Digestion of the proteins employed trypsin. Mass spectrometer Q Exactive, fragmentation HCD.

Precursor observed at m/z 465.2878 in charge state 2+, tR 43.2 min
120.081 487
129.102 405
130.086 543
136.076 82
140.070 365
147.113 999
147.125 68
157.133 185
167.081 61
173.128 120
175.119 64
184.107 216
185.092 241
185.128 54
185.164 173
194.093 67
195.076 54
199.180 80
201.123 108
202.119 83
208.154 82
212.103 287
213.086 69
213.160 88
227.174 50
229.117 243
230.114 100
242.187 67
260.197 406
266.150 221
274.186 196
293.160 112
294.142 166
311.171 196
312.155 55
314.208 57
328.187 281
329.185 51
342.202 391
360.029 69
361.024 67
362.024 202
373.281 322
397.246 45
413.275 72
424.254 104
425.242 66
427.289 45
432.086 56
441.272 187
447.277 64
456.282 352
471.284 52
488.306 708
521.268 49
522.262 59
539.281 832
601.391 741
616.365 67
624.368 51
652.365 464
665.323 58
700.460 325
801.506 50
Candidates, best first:
#1 QTVIDLIK | 99%
Modifications: none | Elemental formula: C42H76N10O13 | Precursor mass error: +1.8 ppm | Intensity explained: 71% | Order not fixed by the main ion series: none
Assigned peaks:
129.102 y1-H2O
130.086 y1-NH3
147.113 y1
173.128 TV-CO internal
185.164 VI-CO internal
199.180 LI-CO internal
201.123 TV internal
202.119 a2
212.103 b2-H2O
213.086 b2-NH3
213.160 VI internal
227.174 LI internal
229.117 ID internal
230.114 b2
242.187 y2-H2O
260.197 y2
311.171 b3-H2O
312.155 b3-NH3
314.208 TVI internal
328.187 VID internal
329.185 b3
342.202 IDL internal
373.281 y3
424.254 b4-H2O
425.242 b4-NH3
441.272 VIDL internal
456.282 precursor-H2O++
471.284 y4-NH3
488.306 y4
539.281 b5-H2O
601.391 y5
652.365 b6-H2O
700.460 y6
801.506 y7